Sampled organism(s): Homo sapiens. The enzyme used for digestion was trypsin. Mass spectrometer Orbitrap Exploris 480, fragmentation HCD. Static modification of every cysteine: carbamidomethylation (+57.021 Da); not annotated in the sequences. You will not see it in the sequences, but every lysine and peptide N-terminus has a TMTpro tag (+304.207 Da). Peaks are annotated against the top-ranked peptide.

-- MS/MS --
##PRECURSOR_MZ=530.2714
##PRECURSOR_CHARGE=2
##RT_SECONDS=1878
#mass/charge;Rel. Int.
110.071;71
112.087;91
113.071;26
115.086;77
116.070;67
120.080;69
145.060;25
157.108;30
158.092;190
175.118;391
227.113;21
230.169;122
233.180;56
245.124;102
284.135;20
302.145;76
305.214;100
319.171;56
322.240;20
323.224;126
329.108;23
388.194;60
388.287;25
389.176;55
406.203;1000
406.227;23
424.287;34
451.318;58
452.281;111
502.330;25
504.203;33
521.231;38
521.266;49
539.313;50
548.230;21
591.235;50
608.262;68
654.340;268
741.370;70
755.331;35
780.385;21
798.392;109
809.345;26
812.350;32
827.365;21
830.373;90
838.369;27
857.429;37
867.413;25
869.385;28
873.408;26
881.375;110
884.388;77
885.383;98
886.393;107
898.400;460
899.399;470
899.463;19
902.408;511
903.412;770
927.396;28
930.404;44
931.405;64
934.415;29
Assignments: y(1)+ (175.12) | y(3)+ (319.17) | y(4)+ (406.20) | y(5)+ (521.23) | y(6)+ (608.26) | b(1)+ (452.28) | b(2)+ (539.31) | b(3)+ (654.34) | b(4)+ (741.37) | b(5)+ (798.39) | y(1)-H2O+ (157.11) | y(1)-NH3+ (158.09) | y(2)-NH3+ (245.12) | y(3)-NH3+ (302.15) | y(4)-H2O+ (388.19) | y(4)-NH3+ (389.18) | y(5)-NH3+ (504.20) | y(6)-NH3+ (591.24) | b(5)-H2O+ (780.39) | b(6)-H2O+ (867.41) | a(1)+ (424.29) | prec-H2O++ (521.27) | int SG (145.06) | Imm-R-NH3 (112.09) | Imm-F (120.08) | cleaved tag (305.21)
Top candidate: FSN[Deamidated]SGSR
Estimated confidence: secure, 99%
Could also be: none in contention
Modifications: deamidation on N3; Elemental formula: C38[13C]7H71N11[15N]2O16; Cleavages seen: 6 of 6; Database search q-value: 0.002; Observed mass: 1058.528 Da